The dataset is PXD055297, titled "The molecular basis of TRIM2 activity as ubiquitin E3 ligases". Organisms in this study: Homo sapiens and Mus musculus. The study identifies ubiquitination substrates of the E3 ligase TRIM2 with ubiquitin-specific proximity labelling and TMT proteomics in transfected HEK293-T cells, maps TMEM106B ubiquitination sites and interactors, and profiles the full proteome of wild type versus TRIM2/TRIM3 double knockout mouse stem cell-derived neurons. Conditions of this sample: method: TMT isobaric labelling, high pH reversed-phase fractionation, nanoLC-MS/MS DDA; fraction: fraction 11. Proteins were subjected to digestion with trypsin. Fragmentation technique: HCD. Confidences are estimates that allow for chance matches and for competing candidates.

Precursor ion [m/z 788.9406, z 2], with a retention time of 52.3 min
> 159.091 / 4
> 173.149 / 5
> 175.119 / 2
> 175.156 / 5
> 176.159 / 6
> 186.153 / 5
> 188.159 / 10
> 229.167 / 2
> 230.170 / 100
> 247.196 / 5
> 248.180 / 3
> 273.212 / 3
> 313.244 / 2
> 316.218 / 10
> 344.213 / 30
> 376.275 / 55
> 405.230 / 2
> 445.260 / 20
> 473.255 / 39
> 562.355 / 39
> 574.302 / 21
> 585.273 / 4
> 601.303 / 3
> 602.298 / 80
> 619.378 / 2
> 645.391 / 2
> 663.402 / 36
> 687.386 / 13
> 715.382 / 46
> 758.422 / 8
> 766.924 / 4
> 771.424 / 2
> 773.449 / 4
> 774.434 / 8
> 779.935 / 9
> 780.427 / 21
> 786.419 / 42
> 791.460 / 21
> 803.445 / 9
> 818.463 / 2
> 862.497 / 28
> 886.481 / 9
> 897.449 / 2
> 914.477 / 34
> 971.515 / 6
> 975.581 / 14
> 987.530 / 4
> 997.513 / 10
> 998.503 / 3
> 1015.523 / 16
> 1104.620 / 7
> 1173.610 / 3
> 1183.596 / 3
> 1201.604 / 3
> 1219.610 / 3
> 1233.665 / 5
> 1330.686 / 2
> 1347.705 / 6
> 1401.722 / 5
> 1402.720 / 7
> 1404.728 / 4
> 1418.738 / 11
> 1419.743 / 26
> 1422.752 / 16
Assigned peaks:
159.091  imm(W)
230.170  cleaved tag
316.218  a1
344.213  b1
376.275  y1
445.260  a2
473.255  b2
562.355  y2
574.302  a3
585.273  b3-NH3
602.298  b3
645.391  y3-H2O
663.402  y3
687.386  a4
715.382  b4
758.422  a5
773.449  y4-H2O
774.434  y4-NH3
779.935  parent-H2O++
780.427  parent-NH3++
786.419  b5
791.460  y4
862.497  y5
886.481  a6
897.449  b6-NH3
914.477  b6
975.581  y6
987.530  a7
997.513  b7-H2O
998.503  b7-NH3
1015.523  b7
1104.620  y7
1173.610  a8
1183.596  b8-H2O
1201.604  b8
1233.665  y8
Rank 1: (tmt)-NEELAQTWK(tmt)
Probability: 0.99
PTMs: a TMT 6/10/11-plex tag on the N-terminus and a TMT 6/10/11-plex tag on K9
Share of listed intensity explained: 82%
Residues whose order the peaks leave open: none